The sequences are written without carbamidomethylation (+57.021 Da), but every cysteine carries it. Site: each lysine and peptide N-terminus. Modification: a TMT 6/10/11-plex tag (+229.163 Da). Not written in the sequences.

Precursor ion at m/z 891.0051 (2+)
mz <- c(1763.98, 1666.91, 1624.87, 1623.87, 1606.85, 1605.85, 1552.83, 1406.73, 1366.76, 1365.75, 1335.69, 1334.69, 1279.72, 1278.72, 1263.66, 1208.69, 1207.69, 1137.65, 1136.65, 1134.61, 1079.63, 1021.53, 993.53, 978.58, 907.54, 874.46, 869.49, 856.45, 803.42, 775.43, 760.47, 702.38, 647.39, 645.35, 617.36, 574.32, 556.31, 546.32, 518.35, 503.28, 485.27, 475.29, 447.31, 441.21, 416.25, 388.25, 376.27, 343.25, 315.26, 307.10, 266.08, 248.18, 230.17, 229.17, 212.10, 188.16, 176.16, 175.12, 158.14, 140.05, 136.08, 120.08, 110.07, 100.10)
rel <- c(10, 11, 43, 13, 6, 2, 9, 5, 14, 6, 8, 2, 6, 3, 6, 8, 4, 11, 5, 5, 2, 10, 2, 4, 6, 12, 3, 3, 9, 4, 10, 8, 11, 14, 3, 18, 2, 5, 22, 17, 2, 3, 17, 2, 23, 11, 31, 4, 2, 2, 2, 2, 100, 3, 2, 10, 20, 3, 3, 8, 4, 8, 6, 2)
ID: WSAAGTAFLEAAK
Reliability: high, 99%
Modified residues: only the fixed ones | Chemical formula: C77[13C]8H131N17[15N]2O22 | Calculated mass: 1779.9925 Da | Explained intensity: 63% | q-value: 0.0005 | Protein's organism: Nematostella vectensis | Neutral mass: 1779.996 Da
Annotation: 230.17 [tag ion]; 376.27 [y1]; 416.25 [b1]; 518.35 [y3]; 574.32 [b3]; 447.31 [y2]; 503.28 [b2]; 645.35 [b4]; 874.46 [b7]; 388.25 [a1]; 647.39 [y4]; 1021.53 [b8]; 760.47 [y5]; 803.42 [b6]; 120.08 [imm. F]; 702.38 [b5]; 1263.66 [b10]; 907.54 [y6]; 1365.75 [y12]; 1134.61 [b9]; 546.32 [a3]; 1136.65 [y9]; 978.58 [y7]; 1207.69 [y10]; 775.43 [a6]; 856.45 [b7-H2O]; 617.36 [a4]; 475.29 [a2]; 1278.72 [y11]; 556.31 [b3-H2O]; 993.53 [a8]; 1079.63 [y8]; 1334.69 [b11]; 485.27 [b2-H2O]

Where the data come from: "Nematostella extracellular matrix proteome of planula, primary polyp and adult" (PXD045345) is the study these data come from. The sample analysed here came from Nematostella vectensis. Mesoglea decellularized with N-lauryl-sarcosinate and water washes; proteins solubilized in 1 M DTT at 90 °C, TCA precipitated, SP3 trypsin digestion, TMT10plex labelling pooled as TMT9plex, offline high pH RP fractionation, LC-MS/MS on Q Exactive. Sample details: material: decellularized mesoglea (extracellular matrix). Proteolytic enzyme: trypsin. Spectra were acquired on Q Exactive.